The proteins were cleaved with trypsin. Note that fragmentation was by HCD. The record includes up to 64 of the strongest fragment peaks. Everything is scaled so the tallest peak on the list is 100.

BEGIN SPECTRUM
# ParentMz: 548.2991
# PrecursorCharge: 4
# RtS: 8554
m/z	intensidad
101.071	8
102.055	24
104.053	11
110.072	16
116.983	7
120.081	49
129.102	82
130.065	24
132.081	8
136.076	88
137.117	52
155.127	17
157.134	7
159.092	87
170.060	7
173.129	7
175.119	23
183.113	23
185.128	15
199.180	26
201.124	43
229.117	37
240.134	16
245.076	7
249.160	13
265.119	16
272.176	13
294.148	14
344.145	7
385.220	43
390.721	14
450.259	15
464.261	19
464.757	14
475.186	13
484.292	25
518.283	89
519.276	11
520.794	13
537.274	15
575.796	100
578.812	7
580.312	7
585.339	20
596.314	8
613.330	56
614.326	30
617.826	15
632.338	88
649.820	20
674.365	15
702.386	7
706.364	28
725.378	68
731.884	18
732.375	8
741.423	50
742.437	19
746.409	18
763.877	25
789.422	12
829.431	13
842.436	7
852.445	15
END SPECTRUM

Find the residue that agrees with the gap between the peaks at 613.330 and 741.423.
A gap of 128.093 fits lysine (K), residue mass 128.095.

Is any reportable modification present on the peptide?
Modifications to report: none.

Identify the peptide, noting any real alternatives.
{"RLDVEKWIDGRLEELYR": "99%"}

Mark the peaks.
102.055 [E immonium], 136.076 [Y immonium], 159.092 [W immonium], 175.119 [y1], 201.124 [internal LD-CO], 229.117 [internal LD], 344.145 [internal DVE], 385.220 [b3], 464.261 [b7 2+], 484.292 [b4], 518.283 [y8 2+], 520.794 [b8 2+], 575.796 [y9 2+], 580.312 [y4], 585.339 [a5], 613.330 [b5], 632.338 [y10 2+], 725.378 [y11 2+], 741.423 [b6], 789.422 [y12 2+]

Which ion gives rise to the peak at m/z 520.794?
m/z 520.794 is b8 2+: the first 8 residues (RLDVEKWI), charge 2+.

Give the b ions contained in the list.
b3, b4, b5, b6, b7 and b8.

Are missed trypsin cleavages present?
3, located after R1, K6 and R11.